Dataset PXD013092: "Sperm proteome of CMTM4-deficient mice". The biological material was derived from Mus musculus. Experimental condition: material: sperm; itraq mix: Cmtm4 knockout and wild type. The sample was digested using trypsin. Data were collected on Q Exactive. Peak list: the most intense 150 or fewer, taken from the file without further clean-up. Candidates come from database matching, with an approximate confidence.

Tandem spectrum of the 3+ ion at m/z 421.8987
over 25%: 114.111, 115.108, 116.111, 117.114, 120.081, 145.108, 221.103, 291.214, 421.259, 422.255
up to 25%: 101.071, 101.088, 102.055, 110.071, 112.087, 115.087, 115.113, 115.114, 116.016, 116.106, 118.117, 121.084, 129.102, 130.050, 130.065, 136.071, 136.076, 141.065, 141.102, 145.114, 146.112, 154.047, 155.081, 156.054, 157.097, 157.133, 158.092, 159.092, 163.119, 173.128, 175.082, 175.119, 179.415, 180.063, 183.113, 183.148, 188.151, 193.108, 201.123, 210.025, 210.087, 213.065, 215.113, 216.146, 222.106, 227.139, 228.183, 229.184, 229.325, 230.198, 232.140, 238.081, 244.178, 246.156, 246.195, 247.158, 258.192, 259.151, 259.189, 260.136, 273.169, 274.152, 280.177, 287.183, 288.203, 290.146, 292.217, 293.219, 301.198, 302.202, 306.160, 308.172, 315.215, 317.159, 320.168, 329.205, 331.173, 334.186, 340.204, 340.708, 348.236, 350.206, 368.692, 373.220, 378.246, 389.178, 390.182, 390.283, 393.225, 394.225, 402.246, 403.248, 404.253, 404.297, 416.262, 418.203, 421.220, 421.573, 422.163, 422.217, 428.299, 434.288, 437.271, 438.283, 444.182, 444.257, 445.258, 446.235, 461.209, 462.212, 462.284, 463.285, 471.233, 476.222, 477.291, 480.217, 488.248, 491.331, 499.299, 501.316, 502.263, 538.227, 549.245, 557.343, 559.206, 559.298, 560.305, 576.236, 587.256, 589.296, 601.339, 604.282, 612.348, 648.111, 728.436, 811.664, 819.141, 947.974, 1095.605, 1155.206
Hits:
- (+144.10)-AVFILDNDGR [almost certain, 99%]
PTMs: an iTRAQ 4-plex tag on the N-terminus
Molecular formula: C53[13C]3H90N15[15N]O17
Calculated monoisotopic mass: 1262.6741 Da
Error: +0.1 ppm
Intensity explained: 41%
Bond coverage: 7 of 9
From protein: Coatomer subunit zeta-2 (Copz2, Q9JHH9)
Taxon: Mus musculus
Order not fixed by the main ion series: N7-D8
Fragment ions: reporter (117.11); reporter (115.11); reporter (116.11); reporter (114.11); F immonium (120.08); tag ion (145.11); y1 (175.12); b3 (462.28); b1 (216.15); y2 (232.14); b2 (315.22); y5 (576.24); a1 (188.15); a3 (434.29); y1-NH3 (158.09); y4 (461.21); reporter isotope (118.12); reporter (115.11); reporter (116.11); y4 isotope (462.21); b3 isotope (463.29); y5-NH3 (559.21); y4-NH3 (444.18); reporter (115.11); F immonium isotope (121.08); tag ion isotope (146.11); y2-NH3 (215.11); R-NH3 immonium (112.09)